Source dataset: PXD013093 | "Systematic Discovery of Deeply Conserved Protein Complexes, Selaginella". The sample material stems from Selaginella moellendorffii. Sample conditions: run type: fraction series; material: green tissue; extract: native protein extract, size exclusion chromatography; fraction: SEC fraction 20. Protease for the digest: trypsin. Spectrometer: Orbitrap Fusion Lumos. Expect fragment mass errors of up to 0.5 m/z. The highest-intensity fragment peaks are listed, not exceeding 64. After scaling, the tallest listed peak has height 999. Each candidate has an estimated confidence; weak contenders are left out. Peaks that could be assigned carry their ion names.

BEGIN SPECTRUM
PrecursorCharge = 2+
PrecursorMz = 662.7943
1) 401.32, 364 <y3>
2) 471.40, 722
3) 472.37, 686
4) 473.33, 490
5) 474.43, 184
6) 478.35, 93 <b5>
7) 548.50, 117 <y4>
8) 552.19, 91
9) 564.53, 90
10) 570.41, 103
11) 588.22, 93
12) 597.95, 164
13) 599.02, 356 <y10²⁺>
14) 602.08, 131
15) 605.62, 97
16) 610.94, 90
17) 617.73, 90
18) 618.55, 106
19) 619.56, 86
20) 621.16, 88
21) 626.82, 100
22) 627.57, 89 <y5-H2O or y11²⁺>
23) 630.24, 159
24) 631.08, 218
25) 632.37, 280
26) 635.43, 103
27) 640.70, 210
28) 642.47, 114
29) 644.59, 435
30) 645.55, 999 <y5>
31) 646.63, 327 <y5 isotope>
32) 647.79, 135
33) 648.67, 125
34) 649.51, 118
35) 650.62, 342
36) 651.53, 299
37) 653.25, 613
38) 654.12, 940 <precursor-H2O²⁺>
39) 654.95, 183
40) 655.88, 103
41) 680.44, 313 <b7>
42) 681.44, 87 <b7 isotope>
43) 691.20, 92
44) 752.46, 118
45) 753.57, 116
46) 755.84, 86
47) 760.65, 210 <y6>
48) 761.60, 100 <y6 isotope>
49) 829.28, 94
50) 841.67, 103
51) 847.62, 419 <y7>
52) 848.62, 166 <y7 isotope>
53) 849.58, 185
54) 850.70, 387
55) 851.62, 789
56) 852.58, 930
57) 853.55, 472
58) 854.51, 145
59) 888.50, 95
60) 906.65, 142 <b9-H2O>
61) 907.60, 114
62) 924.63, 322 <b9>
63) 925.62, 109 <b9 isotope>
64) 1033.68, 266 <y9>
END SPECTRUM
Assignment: AGYGESDPFPER
Match probability: 99%
Mods: none; Chemical formula: C58H81N15O21; Calculated monoisotopic mass: 1323.5731 Da; Matched intensity: 34%; Bond coverage: 7 of 11; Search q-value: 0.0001